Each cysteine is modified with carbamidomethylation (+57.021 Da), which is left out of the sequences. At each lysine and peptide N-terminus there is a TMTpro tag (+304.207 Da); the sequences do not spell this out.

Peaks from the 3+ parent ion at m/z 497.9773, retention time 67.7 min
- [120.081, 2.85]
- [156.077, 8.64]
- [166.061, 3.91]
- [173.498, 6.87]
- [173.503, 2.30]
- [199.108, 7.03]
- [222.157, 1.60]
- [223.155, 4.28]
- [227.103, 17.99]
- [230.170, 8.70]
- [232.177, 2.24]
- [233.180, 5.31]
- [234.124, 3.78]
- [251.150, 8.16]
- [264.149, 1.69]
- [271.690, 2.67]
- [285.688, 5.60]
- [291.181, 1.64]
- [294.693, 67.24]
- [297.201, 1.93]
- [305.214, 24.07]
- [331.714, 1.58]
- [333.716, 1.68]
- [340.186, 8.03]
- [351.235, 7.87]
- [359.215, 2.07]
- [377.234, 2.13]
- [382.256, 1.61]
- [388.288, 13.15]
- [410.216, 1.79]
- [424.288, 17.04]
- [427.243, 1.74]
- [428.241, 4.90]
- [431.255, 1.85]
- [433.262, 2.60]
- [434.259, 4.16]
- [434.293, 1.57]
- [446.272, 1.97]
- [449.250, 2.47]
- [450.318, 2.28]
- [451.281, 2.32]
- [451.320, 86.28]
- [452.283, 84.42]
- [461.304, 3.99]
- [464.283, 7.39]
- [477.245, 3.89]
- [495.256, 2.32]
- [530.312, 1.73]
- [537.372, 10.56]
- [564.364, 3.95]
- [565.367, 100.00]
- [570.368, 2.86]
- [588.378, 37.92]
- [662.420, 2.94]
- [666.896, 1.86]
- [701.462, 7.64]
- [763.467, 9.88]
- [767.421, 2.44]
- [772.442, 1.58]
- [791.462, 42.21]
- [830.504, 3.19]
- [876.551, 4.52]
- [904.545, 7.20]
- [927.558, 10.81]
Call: FLPELHK (99%)
Mods: only the fixed ones
Formula: C59[13C]14H116N12[15N]4O16
Calculated monoisotopic mass: 1490.9106 Da
Error: -0.4 ppm
Cleavages seen: 6 of 6
Protein: Arachidonate--CoA ligase (Slc27a4, A6JTS4)
Protein positions: 584-590
Precursor neutral mass: 1490.910 Da
Residues the ladder does not order: none
Matched peaks: 120.08 immonium F, 199.11 internal PE-CO, 223.16 internal LH-CO, 227.10 internal PE, 251.15 internal LH, 294.69 y2++, 305.21 tag ion, 340.19 internal LPE, 351.24 y3++, 424.29 a1, 434.29 y1-NH3, 451.32 y1, 452.28 b1, 464.28 y5++, 477.25 internal PELH, 537.37 a2, 565.37 b2, 570.37 y2-H2O, 588.38 y2, 662.42 b3, 701.46 y3, 763.47 a4, 791.46 b4, 830.50 y4, 876.55 a5, 904.55 b5, 927.56 y5

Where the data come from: Sample: Rattus norvegicus. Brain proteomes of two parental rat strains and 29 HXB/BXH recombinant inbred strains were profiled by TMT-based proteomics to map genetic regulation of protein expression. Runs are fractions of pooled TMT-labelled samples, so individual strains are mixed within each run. The sample: material: whole brain. Cleavage enzyme: trypsin. Mass spectrometer: Orbitrap Fusion. Fragmentation method: HCD.